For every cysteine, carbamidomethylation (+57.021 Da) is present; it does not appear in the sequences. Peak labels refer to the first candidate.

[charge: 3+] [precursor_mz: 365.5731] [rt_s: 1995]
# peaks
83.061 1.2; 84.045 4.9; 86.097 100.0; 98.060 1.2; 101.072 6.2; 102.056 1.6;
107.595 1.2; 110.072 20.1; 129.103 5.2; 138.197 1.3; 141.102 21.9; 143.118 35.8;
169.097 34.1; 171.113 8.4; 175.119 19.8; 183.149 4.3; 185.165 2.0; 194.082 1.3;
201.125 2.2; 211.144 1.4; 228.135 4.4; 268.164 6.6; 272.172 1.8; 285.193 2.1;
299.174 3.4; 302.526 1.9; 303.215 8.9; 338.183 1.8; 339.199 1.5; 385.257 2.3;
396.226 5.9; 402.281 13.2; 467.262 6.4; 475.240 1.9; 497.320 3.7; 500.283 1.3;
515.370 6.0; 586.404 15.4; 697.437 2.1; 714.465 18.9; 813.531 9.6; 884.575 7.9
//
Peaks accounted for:
175.119 y1
303.215 y2
402.281 y3
515.370 y4
586.404 y5
714.465 y6
813.531 y7
884.575 y8
211.144 b2
385.257 y3-NH3
285.193 y5-NH3²⁺
697.437 y6-NH3
183.149 a2
141.102 internal-PA-CO
143.118 internal-AV-CO
169.097 internal-PA
171.113 internal-AV
228.135 internal-VQ
268.164 internal-PAV
299.174 internal-AVQ
396.226 internal-PAVQ
467.262 internal-PAVQA
84.045 Q-NH3 immonium
86.097 L/I immonium
101.072 Q immonium
What it could be:
1. IPAVQALVKR | 99%
Molecular formula: C50H91N15O12; Calculated mass: 1093.6972 Da; Error: +0.3 ppm; Bond coverage: 8 of 9; From protein: Chaperone protein DnaK (dnaK_1, A0A4Y4B509); Protein positions: 339-348; Observed mass: 1093.697 Da

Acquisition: Material from Microbacterium sp. was analysed. Recorded for this sample: strain: HG3. Digestion: trypsin. MS instrument: Q Exactive HF.